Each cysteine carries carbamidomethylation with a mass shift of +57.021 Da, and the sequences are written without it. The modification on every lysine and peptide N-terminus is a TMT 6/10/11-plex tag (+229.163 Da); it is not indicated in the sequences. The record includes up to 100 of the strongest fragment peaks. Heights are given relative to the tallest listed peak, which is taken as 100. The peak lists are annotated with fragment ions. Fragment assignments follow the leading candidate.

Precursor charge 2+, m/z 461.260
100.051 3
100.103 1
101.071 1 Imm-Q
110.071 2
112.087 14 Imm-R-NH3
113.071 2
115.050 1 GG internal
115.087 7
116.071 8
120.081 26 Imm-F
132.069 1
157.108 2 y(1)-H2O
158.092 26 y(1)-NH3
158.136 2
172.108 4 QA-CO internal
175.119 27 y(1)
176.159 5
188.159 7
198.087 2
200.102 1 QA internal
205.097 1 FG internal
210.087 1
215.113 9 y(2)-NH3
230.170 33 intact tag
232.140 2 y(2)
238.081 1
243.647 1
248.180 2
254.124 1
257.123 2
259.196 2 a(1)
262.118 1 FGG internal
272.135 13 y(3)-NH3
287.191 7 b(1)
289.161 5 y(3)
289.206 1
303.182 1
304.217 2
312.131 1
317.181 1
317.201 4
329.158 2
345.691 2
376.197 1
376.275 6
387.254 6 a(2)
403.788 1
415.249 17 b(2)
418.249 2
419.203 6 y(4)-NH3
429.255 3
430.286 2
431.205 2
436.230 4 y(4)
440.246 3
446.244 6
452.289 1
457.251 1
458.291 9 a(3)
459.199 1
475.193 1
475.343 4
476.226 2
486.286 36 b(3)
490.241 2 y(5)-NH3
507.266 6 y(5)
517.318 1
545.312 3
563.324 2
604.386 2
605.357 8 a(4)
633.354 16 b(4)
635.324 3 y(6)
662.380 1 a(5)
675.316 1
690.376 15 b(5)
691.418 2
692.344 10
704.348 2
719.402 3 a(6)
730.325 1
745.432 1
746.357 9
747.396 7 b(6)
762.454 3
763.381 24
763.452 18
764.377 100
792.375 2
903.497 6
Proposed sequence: GQAFGGR
ID confidence: 99%
Modified residues: only the fixed ones
Calculated mass: 920.5031 Da
Matched intensity: 52%
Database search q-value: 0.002
Neutral mass: 920.505 Da

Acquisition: organism=Nematostella vectensis. Sample details: material: decellularized mesoglea (extracellular matrix). Cleavage enzyme: trypsin. Instrument = Q Exactive.